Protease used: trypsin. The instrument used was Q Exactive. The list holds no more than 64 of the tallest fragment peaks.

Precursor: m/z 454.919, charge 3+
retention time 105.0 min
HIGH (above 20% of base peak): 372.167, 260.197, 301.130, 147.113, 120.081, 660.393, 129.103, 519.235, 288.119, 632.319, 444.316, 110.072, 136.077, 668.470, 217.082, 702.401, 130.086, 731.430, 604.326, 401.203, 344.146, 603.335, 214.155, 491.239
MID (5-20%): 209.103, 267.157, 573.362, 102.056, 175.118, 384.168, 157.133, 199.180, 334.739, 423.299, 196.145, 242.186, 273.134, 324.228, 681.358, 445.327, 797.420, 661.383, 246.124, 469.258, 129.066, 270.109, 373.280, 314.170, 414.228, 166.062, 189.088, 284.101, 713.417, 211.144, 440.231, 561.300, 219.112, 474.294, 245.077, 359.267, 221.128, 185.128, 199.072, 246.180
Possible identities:
* YHAFLASEAIIK (confidence 99%)
Modifications: none
Molecular formula: C65H99N15O17
Explained intensity: 76%
Peak labels:
ion	m/z
y1	147.113
y2	260.197
y3	373.280
y4	444.316
y5	573.362
y6	660.393
y7	731.430
b2	301.130
b3	372.167
b4	519.235
b5	632.319
y1-H2O	129.103
y1-NH3	130.086
y2-H2O	242.186
y7-H2O	713.417
a2	273.134
a4	491.239
a5	604.326
int. LA-CO	157.133
int. LA	185.128
int. SE-CO	189.088
int. SE-H2O	199.072
int. HA	209.103
int. SE	217.082
int. AF	219.112
int. ASE-H2O	270.109
int. ASE	288.119
int. EAI	314.170
int. LASE	401.203
int. HAFL	469.258
immonium E	102.056
immonium H	110.072
immonium F	120.081
immonium Y	136.077